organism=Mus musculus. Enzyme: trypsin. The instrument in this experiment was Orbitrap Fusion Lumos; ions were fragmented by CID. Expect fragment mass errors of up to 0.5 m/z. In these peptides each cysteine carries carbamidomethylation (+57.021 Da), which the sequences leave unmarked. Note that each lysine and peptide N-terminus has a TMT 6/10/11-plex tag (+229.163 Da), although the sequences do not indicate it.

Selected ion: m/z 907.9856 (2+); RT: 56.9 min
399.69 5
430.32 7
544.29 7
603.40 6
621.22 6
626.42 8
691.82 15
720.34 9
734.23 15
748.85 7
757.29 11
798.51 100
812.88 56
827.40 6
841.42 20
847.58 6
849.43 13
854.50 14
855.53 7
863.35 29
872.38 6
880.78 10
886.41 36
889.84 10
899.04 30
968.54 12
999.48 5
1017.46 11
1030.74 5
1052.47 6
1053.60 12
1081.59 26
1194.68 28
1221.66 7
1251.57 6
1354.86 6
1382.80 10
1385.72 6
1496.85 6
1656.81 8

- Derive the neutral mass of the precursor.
  Mass (neutral) 1813.957 Da, computed as (m/z − 1.00728) × 2.

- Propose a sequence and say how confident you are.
  #1 AERPDGLILGMGGQTA, firm

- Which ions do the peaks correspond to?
  y7 621.22
y8 734.23
y9 847.58
y11 1017.46
y14 1385.72
b2 430.32
b5 798.51
b7 968.54
b8 1081.59
b9 1194.68
b10 1251.57
b10++ 626.42
b11 1382.80
b11++ 691.82
b12++ 720.34
b13 1496.85
b14++ 812.88
b15++ 863.35
y7-H2O 603.40
y11-H2O 999.48
a6 827.40
a8 1053.60
a11 1354.86
p-H2O++ 899.04